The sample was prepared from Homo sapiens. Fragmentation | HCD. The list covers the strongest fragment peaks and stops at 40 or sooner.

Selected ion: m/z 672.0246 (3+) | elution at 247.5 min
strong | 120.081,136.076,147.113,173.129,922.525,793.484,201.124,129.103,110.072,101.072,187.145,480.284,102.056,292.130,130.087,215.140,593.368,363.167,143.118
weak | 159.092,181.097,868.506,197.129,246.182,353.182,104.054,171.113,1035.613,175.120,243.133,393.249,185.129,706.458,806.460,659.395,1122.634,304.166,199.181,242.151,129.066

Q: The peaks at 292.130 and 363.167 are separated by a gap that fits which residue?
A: Peak-to-peak difference 71.037; matches alanine (A), residue mass 71.037.

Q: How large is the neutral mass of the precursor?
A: 2013.052 Da, found by subtracting 1.00728 from the m/z and multiplying the difference by 3.

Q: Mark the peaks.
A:
147.113: y1+
246.182: y2+
393.249: y3+
197.129: y3++
480.284: y4+
593.368: y5+
706.458: y6+
793.484: y7+
922.525: y8+
1035.613: y9+
1122.634: y10+
292.130: b2+
363.167: b3+
129.103: y1-H2O+
130.087: y1-NH3+
143.118: int GL-CO
171.113: int GL
173.129: int LS-CO
185.129: int AL
201.124: int LS
215.140: int LE-CO
243.133: int LE
101.072: imm(Q)
102.056: imm(E)
104.054: imm(M)
120.081: imm(F)
136.076: imm(Y)

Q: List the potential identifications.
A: YQALMDGLSLESLLSFVK
ID confidence: very strong